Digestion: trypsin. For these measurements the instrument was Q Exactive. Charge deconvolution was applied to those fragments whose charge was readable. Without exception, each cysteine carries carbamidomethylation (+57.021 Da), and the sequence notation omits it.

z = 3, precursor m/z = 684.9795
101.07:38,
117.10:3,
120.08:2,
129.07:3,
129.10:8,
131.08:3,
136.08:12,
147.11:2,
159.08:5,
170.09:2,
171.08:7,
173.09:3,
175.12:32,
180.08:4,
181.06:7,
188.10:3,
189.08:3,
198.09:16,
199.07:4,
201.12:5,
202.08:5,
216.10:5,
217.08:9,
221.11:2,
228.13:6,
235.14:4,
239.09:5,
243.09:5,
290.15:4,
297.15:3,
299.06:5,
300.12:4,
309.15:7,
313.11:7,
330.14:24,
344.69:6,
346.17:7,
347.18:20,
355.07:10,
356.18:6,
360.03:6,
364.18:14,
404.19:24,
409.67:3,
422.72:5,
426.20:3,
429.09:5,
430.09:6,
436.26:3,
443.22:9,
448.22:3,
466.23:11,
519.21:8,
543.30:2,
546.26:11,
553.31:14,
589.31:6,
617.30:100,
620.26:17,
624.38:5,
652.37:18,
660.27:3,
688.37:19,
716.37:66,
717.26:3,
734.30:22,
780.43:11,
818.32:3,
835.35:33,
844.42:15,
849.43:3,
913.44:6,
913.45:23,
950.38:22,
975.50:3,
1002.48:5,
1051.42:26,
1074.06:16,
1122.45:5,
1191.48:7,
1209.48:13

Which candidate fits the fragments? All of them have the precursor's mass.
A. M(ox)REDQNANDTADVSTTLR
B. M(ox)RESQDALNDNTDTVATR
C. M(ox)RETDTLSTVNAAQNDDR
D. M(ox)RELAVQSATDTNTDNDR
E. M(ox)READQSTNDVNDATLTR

M(ox)RELAVQSATDTNTDNDR (D).

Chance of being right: 0.99
Explained peaks:
175.12 → y1
290.15 → y2
404.19 → y3
519.21 → y4
620.26 → y5
734.30 → y6
835.35 → y7
950.38 → y8
1051.42 → y9
1122.45 → y10
1209.48 → y11
546.26 → b4
617.30 → b5
309.15 → b5++
716.37 → b6
844.42 → b7
422.72 → b7++
466.23 → b8++
1002.48 → b9
717.26 → y6-NH3
818.32 → y7-NH3
1191.48 → y11-H2O
660.27 → y12-H2O++
553.31 → b5-CH4SO
652.37 → b6-CH4SO
780.43 → b7-CH4SO
913.45 → b8-H2O
589.31 → a5
688.37 → a6
131.08 → int SA-CO
159.08 → int SA
173.09 → int AT
188.10 → int QS-CO
189.08 → int TD-CO
198.09 → int QS-H2O
199.07 → int TD-H2O
216.10 → int QS
217.08 → int TD
228.13 → int VQ
101.07 → Imm-Q